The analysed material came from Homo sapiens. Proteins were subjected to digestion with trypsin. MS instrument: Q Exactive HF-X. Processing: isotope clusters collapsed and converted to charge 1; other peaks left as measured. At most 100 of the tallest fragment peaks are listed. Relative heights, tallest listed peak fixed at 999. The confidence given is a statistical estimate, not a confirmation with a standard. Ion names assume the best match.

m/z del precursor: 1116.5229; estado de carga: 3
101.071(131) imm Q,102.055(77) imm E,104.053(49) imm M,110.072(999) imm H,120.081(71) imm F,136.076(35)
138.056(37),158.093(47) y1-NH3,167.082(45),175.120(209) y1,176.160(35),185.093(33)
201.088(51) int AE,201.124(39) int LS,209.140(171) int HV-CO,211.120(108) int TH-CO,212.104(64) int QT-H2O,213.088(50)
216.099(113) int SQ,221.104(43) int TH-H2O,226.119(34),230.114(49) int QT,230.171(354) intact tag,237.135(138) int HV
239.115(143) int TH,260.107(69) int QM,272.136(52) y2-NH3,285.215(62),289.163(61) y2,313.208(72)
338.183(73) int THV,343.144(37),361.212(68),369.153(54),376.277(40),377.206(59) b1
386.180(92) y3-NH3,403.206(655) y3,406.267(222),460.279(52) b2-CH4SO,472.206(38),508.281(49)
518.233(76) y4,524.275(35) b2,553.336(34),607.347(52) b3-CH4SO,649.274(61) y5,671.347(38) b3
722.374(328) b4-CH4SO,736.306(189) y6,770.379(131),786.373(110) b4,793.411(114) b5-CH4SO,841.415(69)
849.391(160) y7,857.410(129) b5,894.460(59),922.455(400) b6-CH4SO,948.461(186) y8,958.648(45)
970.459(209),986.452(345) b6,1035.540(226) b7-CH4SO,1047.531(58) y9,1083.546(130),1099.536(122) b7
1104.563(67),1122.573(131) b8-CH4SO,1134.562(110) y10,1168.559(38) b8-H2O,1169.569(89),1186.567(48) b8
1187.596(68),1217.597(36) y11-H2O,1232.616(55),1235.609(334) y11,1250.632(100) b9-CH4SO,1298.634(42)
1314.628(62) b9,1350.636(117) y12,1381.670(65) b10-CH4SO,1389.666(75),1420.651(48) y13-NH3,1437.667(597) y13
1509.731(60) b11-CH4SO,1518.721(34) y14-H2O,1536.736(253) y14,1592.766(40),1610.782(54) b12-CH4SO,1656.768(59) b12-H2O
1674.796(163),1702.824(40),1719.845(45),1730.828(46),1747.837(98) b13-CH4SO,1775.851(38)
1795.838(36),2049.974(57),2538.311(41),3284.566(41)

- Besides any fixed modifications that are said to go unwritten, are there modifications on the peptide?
  Yes: a TMT 6/10/11-plex tag on the N-terminus and oxidation on M1.

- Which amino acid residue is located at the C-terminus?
  Arginine, written R.

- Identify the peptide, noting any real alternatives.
  [TMT6plex]-M[Oxidation]FFDAELSQMQTHVSDTSVVLSMDNNR
Confidence: 0.99